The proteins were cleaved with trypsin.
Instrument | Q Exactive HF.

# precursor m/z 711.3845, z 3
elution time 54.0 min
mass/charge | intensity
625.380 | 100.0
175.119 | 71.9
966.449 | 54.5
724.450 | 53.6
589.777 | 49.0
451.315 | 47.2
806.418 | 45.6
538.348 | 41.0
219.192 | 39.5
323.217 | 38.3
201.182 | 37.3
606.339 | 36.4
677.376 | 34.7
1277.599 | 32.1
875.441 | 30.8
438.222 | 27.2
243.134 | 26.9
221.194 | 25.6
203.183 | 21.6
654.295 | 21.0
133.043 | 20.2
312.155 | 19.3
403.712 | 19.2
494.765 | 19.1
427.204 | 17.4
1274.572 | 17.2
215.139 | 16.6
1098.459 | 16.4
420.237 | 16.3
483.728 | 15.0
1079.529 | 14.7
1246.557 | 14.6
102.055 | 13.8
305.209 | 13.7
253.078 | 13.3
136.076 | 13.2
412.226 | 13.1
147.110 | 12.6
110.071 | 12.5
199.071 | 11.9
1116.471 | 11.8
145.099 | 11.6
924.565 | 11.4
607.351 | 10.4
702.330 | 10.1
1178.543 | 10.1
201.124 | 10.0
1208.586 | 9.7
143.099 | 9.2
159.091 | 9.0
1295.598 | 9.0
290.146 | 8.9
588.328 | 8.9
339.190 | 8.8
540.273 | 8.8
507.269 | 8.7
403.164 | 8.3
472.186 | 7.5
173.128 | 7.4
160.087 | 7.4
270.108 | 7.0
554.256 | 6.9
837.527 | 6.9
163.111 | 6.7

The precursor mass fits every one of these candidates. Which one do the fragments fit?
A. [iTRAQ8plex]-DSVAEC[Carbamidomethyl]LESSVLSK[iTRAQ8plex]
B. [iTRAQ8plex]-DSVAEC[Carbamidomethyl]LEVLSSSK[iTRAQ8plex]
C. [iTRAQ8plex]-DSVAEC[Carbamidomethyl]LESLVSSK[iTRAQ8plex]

Option C, [iTRAQ8plex]-DSVAEC[Carbamidomethyl]LESLVSSK[iTRAQ8plex].

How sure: 0.99
Fragment ions: 102.055 E immonium, 133.043 C(cam) immonium, 305.209 tag ion, 403.164 internal-EC[Carbamidomethyl]L, 420.237 b1, 451.315 y1, 507.269 b2, 538.348 y2, 588.328 b3-H2O, 606.339 b3, 625.380 y3, 677.376 b4, 724.450 y4, 806.418 b5, 837.527 y5, 924.565 y6, 966.449 b6, 1079.529 b7, 1208.586 b8, 1277.599 b9-H2O, 1295.598 b9